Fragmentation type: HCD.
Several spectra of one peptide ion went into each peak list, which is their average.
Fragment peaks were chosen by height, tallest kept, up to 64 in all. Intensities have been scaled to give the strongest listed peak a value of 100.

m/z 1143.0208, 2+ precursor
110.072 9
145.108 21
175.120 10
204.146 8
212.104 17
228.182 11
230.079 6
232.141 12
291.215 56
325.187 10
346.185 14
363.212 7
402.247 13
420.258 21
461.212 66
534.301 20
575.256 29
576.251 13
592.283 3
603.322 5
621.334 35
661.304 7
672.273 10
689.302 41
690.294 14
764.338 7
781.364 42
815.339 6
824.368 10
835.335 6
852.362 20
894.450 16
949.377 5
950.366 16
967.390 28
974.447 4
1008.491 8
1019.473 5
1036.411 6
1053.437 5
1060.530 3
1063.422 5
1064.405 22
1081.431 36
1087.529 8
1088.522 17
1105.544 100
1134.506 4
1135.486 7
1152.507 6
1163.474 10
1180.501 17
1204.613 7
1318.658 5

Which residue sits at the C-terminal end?
It is lysine (K).

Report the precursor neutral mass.
That works out to 2284.027 Da: (m/z − 1.00728) × 2.

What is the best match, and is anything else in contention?
[iTRAQ4plex]-SNDNNYDNVPNIC[Carbamidomethyl]SNEK[iTRAQ4plex] (0.99)

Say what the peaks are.
y1 +K[iTRAQ4plex] = 291.215, y2 +E = 420.258, y3 +N = 534.301, y4 +S = 621.334, y5 +C[Carbamidomethyl] = 781.364, y6 +I = 894.450, y7 +N = 1008.491, y8 +P = 1105.544, y9 +V = 1204.613, y10 +N = 1318.658, b1 +[iTRAQ4plex]-S = 232.141, b2 +N = 346.185, b3 +D = 461.212, b4 +N = 575.256, b5 +N = 689.302, b6 +Y = 852.362, b7 +D = 967.390, b8 +N = 1081.431, b9 +V = 1180.501, y2-18 = 402.247, y4-18 = 603.322, y5-17 = 764.338, y8-18 = 1087.529, y8-17 = 1088.522, b5-17 = 672.273, b6-17 = 835.335, b7-18 = 949.377, b7-17 = 950.366, b8-18 = 1063.422, b8-17 = 1064.405, b9-17 = 1163.474, a1 = 204.146, a5 = 661.304, a6 = 824.368, a8 = 1053.437, a9 = 1152.507, parent-17(2+) = 1134.506, int(PN) = 212.104, int(ND) = 230.079, int(PNI) = 325.187, whole tag = 145.108, b4 isotope = 576.251, b5 isotope = 690.294

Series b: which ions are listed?
b1, b2, b3, b4, b5, b6, b7, b8 and b9.

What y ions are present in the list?
y1, y2, y3, y4, y5, y6, y7, y8, y9 and y10.

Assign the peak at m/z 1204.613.
m/z 1204.613, ion y9, the last 9 residues (VPNICSNEK), charge 1+.